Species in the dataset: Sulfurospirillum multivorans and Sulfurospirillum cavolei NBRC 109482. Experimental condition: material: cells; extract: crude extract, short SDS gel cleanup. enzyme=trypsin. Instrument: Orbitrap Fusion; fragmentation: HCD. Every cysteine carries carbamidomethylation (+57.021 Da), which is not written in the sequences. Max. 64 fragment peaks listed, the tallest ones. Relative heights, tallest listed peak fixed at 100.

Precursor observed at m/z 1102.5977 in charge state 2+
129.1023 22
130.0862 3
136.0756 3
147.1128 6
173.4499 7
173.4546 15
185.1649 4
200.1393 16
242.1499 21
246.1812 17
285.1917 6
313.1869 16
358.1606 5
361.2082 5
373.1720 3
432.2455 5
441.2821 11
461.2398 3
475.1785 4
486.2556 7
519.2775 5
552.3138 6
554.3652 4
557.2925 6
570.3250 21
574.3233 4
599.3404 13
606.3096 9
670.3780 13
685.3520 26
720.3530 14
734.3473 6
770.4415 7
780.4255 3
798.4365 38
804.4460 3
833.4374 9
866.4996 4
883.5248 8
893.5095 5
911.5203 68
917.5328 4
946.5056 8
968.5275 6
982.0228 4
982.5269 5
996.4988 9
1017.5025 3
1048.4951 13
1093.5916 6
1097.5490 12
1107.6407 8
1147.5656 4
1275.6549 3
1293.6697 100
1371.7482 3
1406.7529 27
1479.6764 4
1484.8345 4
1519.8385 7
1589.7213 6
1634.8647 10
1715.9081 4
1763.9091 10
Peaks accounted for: [(147.1128, "y1 +K"), (246.1812, "y2 +V"), (361.2082, "y3 +D"), (432.2455, "y4 +A"), (519.2775, "y5 +S"), (606.3096, "y6 +S"), (720.3530, "y7 +N"), (833.4374, "y8 +I"), (996.4988, "y9 +Y"), (1097.5490, "y10 +T"), (1293.6697, "y12 +PV"), (1406.7529, "y13 +L"), (1519.8385, "y14 +I"), (1634.8647, "y15 +D"), (1763.9091, "y16 +E"), (946.5056, "y17++ +K"), (982.0228, "y18++ +A"), (242.1499, "b3 +AGI"), (313.1869, "b4 +A"), (441.2821, "b5 +K"), (570.3250, "b6 +E"), (685.3520, "b7 +D"), (798.4365, "b8 +I"), (911.5203, "b9 +L"), (1107.6407, "b11 +PV"), (1371.7482, "b13 +TY"), (1484.8345, "b14 +I"), (129.1023, "y1-H2O"), (130.0862, "y1-NH3"), (1275.6549, "y12-H2O"), (552.3138, "b6-H2O"), (780.4255, "b8-H2O"), (893.5095, "b9-H2O"), (285.1917, "a4"), (770.4415, "a8"), (883.5248, "a9"), (1093.5916, "prec-H2O++"), (200.1393, "int(AK)"), (358.1606, "int(EDI)"), (373.1720, "int(KED)"), (461.2398, "int(PVTY)"), (486.2556, "int(KEDI)"), (574.3233, "int(PVTYI)"), (136.0756, "Y immonium"), (982.5269, "y18++ isotope")]
Proposed peptide: AGIAKEDILPVTYINSSADVK
Est. probability: 0.99
Other contenders: n/a
Modifications: none; Monoisotopic mass: 2203.1736 Da; Species: Sulfurospirillum multivorans; Observed mass: 2203.181 Da